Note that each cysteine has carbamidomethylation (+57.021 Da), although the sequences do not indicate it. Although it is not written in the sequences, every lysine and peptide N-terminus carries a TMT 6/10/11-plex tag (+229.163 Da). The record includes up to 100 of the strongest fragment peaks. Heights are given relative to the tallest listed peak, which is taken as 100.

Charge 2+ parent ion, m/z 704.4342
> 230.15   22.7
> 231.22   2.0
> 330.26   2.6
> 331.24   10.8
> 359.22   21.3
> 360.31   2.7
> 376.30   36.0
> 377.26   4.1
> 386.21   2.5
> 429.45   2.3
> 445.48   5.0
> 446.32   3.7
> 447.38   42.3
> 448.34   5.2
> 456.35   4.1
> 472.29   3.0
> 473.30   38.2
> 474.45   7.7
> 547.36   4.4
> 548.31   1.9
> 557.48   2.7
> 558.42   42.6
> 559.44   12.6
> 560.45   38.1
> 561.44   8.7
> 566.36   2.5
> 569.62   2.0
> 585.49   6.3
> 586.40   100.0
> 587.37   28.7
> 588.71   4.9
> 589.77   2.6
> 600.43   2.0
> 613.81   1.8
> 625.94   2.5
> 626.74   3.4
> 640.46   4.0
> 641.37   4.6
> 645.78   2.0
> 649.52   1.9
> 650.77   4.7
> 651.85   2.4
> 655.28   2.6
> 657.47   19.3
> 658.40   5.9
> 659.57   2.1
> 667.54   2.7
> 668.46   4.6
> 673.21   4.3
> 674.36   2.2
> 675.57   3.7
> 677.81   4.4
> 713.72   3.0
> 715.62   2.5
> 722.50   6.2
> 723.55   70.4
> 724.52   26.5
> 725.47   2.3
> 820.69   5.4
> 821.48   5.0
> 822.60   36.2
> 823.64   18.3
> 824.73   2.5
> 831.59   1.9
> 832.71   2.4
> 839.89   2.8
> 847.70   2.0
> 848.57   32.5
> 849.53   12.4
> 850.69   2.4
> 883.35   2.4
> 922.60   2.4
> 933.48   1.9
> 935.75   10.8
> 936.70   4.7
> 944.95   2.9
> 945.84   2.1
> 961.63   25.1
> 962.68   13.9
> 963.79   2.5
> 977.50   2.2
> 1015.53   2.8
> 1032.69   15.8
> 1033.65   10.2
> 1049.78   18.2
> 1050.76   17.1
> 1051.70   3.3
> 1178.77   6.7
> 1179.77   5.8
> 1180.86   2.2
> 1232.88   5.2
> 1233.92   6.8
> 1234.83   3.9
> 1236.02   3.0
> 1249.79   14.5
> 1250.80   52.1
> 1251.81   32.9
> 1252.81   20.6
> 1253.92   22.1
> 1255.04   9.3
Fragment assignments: 586.40: b3, 723.55: y4, 558.42: a3, 447.38: y2, 473.30: b2, 560.45: y3, 822.60: y5, 376.30: y1, 848.57: b5, 587.37: b3 iso1, 724.52: y4 iso1, 961.63: b6, 359.22: b1, 657.47: a4, 823.64: y5 iso1, 1049.78: y7, 1032.69: b7, 962.68: b6 iso1, 849.53: b5 iso1, 935.75: y6, 331.24: a1, 1033.65: b7 iso1, 561.44: y3 iso1, 474.45: b2 iso1, 448.34: y2 iso1, 936.70: y6 iso1, 668.46: b4-NH3, 377.26: y1 iso1, 456.35: b2-NH3, 667.54: b4-H2O, 360.31: b1 iso1, 429.45: y2-H2O, 831.59: b5-NH3
Candidate: ENLVYLAK (99%)
Mods: only the fixed ones
Molecular formula: C60[13C]8H112N12[15N]2O17
Monoisotopic mass: 1406.8539 Da
Error: -0.0 ppm
Intensity explained: 64%
Bonds covered: 7 of 7
Source protein: 14-3-3 domain-containing protein (PECAL_4P08610, A0A8J2SJV0)
Location: 8-15
Taxon: Pelagomonas calceolata
Measured neutral mass: 1406.854 Da
Order not shown by the fragments: none

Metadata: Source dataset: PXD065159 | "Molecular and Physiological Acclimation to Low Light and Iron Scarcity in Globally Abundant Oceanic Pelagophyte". Material from Pelagomonas calceolata was analysed. Protein digestion was performed with trypsin. Instrument: LTQ Orbitrap Velos (fragmentation by CID). MS2 resolution: low (0.5 m/z tolerance).